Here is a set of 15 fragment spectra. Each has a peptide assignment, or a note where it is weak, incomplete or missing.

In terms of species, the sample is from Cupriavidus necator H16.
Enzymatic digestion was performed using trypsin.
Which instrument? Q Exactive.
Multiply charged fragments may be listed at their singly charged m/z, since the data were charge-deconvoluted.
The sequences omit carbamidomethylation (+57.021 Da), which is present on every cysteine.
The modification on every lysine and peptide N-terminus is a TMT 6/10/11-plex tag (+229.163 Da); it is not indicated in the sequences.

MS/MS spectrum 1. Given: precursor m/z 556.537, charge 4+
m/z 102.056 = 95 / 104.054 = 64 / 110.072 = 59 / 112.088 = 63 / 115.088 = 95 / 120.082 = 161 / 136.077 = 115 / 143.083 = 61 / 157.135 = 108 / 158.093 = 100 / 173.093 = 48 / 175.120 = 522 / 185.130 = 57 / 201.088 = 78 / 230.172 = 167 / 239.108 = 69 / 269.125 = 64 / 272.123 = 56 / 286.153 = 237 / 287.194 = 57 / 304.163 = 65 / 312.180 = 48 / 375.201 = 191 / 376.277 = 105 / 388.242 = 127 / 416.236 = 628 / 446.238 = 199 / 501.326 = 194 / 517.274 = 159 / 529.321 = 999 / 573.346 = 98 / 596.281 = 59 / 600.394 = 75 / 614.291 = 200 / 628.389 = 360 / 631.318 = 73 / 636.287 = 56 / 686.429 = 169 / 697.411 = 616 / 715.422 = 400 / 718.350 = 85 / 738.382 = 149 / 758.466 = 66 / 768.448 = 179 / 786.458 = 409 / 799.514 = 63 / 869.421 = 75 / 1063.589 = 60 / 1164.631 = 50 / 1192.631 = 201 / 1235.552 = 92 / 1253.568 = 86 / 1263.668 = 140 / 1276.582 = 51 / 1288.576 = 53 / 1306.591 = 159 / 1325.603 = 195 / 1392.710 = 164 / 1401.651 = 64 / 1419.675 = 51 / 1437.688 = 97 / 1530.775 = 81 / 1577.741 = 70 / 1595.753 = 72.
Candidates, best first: unknown

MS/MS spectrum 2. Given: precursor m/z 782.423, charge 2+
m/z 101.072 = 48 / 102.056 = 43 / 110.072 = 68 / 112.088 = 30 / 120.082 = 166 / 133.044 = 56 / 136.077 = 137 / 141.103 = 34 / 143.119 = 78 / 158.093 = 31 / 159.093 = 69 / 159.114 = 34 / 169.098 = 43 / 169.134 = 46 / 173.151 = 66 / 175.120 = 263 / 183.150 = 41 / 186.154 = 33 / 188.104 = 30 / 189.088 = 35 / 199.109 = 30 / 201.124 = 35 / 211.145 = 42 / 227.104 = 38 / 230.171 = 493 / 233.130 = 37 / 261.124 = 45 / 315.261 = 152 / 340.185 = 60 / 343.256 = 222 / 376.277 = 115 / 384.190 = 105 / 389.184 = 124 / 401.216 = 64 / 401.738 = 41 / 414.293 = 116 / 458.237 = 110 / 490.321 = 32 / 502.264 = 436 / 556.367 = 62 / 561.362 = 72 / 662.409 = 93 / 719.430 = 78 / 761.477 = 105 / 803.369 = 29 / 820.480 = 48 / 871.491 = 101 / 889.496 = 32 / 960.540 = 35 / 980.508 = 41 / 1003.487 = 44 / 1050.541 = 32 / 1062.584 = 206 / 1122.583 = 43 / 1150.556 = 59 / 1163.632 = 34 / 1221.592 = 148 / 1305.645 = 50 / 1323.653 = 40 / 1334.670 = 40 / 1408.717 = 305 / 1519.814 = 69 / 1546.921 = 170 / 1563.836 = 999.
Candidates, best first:
1. IAFTVWDTPER | 95%
Species: Cupriavidus necator
Fragment matches:
- y1, 175.120
- y3, 401.216
- y4, 502.264
- y6, 803.369
- y8, 1003.487
- y9, 1150.556
- y10, 1221.592
- b1, 343.256
- b2, 414.293
- b3, 561.362
- b4, 662.409
- b5, 761.477
- b7, 1062.584
- b8, 1163.632
- y1-NH3, 158.093
- y3-NH3, 384.190
- a1, 315.261
- prec, 1563.836
- imm. E, 102.056
- imm. R-NH3, 112.088
- imm. F, 120.082
- imm. W, 159.093
- tag ion, 230.171

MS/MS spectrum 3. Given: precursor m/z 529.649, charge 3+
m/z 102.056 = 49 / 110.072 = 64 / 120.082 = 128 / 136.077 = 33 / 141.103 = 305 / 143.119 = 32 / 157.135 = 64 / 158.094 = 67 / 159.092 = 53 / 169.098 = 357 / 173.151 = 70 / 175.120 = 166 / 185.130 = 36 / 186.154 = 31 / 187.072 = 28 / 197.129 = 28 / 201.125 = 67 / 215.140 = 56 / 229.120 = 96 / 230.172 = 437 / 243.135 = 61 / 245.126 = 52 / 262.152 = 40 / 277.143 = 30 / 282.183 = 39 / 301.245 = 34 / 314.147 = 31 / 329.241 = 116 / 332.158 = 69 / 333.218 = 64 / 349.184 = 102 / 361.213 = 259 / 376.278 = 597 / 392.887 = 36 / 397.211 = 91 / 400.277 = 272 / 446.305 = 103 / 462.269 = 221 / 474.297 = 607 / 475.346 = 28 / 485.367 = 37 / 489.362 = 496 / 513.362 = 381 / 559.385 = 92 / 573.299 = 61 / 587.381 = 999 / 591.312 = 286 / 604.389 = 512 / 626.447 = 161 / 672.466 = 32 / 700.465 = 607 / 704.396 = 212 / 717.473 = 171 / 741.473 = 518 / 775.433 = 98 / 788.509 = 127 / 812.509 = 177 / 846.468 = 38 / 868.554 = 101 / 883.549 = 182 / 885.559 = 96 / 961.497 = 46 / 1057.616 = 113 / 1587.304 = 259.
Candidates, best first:
1. VAILDAALELSSR | 99%
Fragment matches:
- y1, 175.120
- y2, 262.152
- y3, 349.184
- y4, 462.269
- y5, 591.312
- y6, 704.396
- y7, 775.433
- y8, 846.468
- y9, 961.497
- b1, 329.241
- b2, 400.277
- b3, 513.362
- b4, 626.447
- b5, 741.473
- b6, 812.509
- b7, 883.549
- y1-NH3, 158.094
- y2-NH3, 245.126
- y3-NH3, 332.158
- y5-H2O, 573.299
- a1, 301.245
- a3, 485.367
- imm. E, 102.056
- tag ion, 230.172

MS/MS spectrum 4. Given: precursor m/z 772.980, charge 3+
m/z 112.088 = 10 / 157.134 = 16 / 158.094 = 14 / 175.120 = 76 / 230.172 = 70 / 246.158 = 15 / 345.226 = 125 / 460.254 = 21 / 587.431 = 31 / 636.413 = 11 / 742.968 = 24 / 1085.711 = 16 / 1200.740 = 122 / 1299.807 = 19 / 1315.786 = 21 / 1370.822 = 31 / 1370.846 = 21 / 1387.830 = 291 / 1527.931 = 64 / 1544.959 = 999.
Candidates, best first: unassigned

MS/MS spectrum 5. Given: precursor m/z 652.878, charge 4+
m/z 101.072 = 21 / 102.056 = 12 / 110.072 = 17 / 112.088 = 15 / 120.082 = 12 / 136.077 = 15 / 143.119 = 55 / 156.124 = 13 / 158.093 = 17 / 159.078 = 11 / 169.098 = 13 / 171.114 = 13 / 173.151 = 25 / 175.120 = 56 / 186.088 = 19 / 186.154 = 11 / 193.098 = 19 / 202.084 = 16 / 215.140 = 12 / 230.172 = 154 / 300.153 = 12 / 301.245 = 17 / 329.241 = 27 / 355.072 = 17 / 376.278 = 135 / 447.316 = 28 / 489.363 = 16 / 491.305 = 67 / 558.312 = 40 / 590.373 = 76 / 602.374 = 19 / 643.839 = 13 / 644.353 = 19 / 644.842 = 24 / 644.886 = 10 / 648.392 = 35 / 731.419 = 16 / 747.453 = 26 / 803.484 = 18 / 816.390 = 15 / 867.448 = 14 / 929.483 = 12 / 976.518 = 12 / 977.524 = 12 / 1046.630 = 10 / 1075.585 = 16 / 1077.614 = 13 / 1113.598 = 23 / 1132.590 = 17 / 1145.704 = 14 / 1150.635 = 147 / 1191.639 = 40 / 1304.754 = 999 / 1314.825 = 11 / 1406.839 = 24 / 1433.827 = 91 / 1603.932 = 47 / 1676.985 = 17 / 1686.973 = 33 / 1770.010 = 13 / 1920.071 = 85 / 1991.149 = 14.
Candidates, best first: not identified

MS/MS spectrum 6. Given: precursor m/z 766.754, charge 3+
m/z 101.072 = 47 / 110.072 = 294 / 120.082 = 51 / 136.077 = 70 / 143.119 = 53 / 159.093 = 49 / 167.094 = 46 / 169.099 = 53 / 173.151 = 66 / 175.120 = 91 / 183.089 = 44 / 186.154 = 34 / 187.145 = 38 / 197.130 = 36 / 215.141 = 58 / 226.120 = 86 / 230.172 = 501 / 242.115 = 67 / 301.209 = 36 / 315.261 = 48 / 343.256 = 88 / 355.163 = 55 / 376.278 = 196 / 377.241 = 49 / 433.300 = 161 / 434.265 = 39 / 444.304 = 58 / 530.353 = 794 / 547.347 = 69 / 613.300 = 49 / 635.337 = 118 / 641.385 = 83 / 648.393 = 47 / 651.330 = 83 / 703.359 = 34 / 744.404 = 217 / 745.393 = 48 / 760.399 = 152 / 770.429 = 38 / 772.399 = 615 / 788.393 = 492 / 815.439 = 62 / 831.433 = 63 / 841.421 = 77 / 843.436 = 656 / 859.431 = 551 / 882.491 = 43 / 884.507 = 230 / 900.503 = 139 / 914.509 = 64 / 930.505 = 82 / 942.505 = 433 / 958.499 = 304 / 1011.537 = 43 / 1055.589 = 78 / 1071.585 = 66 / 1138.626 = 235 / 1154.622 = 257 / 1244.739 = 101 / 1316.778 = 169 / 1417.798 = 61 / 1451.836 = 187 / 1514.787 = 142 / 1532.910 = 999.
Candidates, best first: not identified

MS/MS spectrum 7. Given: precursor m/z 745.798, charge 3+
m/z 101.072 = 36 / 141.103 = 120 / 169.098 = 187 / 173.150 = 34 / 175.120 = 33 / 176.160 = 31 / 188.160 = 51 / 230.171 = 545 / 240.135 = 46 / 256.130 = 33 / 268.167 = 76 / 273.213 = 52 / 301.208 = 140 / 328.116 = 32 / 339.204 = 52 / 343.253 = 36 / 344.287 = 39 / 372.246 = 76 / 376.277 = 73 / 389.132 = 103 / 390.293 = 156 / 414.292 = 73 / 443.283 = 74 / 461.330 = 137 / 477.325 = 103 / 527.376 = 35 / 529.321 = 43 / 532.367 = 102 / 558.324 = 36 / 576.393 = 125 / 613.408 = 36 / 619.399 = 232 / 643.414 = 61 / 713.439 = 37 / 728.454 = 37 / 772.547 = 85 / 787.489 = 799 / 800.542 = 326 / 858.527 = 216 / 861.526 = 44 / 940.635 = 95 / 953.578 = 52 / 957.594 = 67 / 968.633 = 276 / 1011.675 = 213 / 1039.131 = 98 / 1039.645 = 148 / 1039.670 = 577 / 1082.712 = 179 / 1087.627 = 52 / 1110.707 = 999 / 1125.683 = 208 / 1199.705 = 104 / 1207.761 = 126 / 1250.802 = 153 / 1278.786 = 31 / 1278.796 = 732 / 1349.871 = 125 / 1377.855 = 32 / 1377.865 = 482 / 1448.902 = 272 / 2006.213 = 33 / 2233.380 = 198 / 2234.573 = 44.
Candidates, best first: no confident match

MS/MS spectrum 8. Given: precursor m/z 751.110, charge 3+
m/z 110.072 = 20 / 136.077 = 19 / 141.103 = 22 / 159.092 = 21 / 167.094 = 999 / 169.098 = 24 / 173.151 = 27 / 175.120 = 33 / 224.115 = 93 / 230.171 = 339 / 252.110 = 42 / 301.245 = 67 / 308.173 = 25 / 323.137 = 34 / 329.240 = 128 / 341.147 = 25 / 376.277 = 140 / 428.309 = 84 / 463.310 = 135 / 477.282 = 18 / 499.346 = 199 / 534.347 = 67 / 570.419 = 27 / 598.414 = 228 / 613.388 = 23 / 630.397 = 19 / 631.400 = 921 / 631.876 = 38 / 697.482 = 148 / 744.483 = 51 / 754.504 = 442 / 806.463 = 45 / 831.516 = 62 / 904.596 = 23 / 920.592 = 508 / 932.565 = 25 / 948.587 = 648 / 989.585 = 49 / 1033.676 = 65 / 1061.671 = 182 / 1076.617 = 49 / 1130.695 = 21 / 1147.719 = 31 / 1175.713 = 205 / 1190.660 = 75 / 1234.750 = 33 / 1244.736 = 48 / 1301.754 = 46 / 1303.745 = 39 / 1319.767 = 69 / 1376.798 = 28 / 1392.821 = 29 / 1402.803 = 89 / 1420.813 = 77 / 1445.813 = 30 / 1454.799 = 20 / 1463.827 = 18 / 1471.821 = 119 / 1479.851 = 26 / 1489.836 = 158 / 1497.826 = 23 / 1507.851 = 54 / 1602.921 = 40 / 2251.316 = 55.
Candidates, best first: unidentified

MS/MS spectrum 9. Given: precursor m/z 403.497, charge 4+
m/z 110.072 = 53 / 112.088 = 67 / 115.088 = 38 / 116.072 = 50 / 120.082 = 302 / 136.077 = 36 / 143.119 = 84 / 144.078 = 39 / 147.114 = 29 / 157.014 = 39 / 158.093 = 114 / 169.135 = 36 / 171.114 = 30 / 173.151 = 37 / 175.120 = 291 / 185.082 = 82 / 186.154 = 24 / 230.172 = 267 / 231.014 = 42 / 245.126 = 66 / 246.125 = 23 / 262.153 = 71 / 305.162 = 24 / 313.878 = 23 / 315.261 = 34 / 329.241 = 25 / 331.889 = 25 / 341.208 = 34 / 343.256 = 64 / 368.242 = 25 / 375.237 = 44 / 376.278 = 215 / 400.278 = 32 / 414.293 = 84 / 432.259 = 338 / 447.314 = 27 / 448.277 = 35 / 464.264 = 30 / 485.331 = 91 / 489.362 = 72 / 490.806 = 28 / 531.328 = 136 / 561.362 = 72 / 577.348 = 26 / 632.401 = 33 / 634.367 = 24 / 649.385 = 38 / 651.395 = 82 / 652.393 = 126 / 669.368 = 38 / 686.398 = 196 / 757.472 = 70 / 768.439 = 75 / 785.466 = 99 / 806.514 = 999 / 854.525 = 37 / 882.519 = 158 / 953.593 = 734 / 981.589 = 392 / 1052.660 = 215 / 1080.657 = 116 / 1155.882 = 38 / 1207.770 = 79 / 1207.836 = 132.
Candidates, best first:
1. YHRVPVVVGLSR | 99%
Species: Cupriavidus necator
Fragment matches:
- y1, 175.120
- y2, 262.153
- y3, 375.237
- y4, 432.259
- y5, 531.328
- b3, 686.398
- b4, 785.466
- b5, 882.519
- b6, 981.589
- b7, 1080.657
- y1-NH3, 158.093
- y2-NH3, 245.126
- b3-NH3, 669.368
- b4-NH3, 768.439
- a4, 757.472
- a5, 854.525
- a6, 953.593
- a7, 1052.660
- imm. H, 110.072
- imm. R-NH3, 112.088
- imm. Y, 136.077
- tag ion, 230.172

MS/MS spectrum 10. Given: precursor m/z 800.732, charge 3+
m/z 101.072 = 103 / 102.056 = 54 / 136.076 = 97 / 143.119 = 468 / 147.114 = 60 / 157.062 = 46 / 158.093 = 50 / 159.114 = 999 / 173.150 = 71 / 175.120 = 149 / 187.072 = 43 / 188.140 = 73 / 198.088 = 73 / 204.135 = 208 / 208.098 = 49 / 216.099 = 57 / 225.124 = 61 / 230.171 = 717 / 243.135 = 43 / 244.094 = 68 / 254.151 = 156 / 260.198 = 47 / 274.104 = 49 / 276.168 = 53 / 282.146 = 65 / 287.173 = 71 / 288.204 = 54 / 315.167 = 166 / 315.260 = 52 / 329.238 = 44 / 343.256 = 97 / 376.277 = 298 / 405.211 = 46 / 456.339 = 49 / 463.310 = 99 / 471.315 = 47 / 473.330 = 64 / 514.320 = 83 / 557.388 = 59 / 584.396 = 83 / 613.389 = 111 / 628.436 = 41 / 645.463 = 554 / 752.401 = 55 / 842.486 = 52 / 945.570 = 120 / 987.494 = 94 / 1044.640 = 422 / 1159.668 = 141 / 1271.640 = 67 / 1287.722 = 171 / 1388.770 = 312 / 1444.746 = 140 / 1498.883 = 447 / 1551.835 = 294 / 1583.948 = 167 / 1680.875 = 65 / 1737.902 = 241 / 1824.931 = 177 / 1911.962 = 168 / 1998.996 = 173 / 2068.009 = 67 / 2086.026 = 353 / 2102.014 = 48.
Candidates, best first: no peptide assigned

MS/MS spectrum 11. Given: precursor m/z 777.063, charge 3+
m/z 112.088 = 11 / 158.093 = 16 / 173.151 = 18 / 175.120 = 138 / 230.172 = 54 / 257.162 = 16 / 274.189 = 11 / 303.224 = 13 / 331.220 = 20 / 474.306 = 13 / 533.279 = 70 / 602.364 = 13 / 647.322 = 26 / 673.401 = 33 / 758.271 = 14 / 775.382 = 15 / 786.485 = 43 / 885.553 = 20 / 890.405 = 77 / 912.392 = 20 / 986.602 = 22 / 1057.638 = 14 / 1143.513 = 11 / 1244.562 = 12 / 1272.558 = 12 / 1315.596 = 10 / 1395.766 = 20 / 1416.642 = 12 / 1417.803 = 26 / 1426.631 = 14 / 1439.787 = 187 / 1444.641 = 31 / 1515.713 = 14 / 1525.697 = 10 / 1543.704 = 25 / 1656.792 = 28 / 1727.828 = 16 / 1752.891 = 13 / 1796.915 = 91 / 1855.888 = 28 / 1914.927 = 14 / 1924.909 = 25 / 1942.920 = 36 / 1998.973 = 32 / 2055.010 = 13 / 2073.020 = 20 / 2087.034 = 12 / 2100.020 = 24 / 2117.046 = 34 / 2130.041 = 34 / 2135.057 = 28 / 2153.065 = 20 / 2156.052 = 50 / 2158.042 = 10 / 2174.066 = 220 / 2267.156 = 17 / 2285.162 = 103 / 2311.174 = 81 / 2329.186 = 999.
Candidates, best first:
1. TQQNLSPSAVPCNDVASRR | 35%
2. MAETQDGLEQPAAEAARRR | 5%
Another sequence also explains some of the peaks.
Fragment matches for the leading candidate:
- y1, 175.120
- y14, 1515.713
- b1, 331.220
- b17, 1998.973
- y1-NH3, 158.093
- a1, 303.224
- prec, 2329.186
- imm. R-NH3, 112.088
- tag ion, 230.172

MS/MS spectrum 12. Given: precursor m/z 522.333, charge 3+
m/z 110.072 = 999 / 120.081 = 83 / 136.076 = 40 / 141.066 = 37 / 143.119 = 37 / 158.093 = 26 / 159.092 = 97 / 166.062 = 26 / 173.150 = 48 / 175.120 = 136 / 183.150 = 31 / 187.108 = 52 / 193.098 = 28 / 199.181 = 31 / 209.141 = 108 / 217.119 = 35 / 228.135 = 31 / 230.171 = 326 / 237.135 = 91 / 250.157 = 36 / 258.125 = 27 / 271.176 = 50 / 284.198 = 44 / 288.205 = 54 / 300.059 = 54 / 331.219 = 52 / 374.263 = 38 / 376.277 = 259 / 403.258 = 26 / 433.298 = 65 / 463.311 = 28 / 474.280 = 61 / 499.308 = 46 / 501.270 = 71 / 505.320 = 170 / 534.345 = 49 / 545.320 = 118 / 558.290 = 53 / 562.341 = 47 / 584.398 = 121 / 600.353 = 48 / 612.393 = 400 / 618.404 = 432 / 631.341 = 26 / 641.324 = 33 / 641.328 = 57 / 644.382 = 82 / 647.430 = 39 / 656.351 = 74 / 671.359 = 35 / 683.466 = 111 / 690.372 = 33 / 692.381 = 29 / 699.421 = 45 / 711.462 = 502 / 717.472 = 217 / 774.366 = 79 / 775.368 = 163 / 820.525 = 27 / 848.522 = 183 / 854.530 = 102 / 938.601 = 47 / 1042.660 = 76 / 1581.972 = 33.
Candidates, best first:
1. TAPIVHVLEK | 98%
Species: Cupriavidus necator
Fragment matches:
- y1, 376.277
- y2, 505.320
- y3, 618.404
- y4, 717.472
- y5, 854.530
- b1, 331.219
- b3, 499.308
- b4, 612.393
- b5, 711.462
- b6, 848.522
- b8-H2O, 1042.660
- a2, 374.263
- a4, 584.398
- a5, 683.466
- a6, 820.525
- internal VH-CO, 209.141
- internal VH, 237.135
- imm. H, 110.072
- tag ion, 230.171

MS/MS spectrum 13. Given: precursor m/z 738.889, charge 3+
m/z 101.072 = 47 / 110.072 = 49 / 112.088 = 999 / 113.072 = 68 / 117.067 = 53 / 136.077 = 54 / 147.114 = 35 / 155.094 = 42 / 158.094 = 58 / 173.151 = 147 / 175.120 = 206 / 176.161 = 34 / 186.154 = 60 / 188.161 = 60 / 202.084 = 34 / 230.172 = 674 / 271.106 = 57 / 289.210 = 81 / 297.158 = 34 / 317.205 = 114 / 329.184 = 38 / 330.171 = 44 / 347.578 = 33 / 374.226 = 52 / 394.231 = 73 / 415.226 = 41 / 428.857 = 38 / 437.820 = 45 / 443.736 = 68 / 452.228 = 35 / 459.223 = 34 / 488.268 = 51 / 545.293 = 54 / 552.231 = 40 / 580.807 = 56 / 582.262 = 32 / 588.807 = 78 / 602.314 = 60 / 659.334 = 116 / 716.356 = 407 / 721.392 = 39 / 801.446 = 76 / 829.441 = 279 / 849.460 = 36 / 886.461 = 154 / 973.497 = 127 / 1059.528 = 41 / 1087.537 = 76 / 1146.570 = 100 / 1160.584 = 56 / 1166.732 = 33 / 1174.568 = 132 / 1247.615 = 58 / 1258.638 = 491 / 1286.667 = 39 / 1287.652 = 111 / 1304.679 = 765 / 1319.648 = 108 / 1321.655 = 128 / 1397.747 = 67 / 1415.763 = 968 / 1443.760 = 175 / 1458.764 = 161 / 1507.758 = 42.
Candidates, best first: no reliable match

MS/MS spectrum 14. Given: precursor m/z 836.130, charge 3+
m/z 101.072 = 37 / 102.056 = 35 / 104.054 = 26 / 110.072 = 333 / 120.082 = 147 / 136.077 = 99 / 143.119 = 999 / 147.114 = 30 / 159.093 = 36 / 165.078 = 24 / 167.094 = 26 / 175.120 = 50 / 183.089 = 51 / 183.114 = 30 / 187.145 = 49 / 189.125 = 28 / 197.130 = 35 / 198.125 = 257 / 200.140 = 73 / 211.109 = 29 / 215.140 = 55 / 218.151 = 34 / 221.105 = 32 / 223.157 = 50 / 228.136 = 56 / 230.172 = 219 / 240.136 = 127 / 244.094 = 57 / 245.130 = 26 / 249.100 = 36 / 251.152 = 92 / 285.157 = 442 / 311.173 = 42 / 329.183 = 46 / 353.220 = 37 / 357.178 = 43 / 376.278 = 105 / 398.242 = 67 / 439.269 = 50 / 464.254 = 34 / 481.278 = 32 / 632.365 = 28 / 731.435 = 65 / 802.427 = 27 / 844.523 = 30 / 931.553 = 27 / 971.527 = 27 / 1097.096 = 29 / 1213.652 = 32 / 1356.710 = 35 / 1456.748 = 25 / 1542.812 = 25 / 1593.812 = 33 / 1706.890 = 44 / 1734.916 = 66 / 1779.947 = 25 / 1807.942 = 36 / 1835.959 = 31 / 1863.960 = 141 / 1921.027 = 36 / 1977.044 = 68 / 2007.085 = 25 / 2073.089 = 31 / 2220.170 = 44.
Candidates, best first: not identified

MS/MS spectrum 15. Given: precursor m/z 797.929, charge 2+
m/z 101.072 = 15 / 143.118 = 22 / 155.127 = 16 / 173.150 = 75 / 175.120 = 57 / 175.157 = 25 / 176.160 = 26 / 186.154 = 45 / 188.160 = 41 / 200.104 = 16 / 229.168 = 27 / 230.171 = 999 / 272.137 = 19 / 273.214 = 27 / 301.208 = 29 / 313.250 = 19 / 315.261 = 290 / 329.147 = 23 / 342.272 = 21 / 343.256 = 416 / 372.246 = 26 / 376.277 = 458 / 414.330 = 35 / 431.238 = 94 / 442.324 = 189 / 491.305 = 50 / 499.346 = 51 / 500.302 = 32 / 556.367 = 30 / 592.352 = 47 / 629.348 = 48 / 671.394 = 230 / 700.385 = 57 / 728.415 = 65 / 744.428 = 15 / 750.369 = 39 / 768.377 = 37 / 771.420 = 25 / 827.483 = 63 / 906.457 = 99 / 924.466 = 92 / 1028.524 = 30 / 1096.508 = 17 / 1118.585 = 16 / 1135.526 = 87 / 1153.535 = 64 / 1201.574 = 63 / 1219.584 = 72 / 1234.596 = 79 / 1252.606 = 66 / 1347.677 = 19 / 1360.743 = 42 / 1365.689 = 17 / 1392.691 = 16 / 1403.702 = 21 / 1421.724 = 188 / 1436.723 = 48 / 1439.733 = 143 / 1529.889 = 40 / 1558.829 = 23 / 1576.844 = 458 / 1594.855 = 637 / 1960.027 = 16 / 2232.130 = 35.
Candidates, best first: unidentified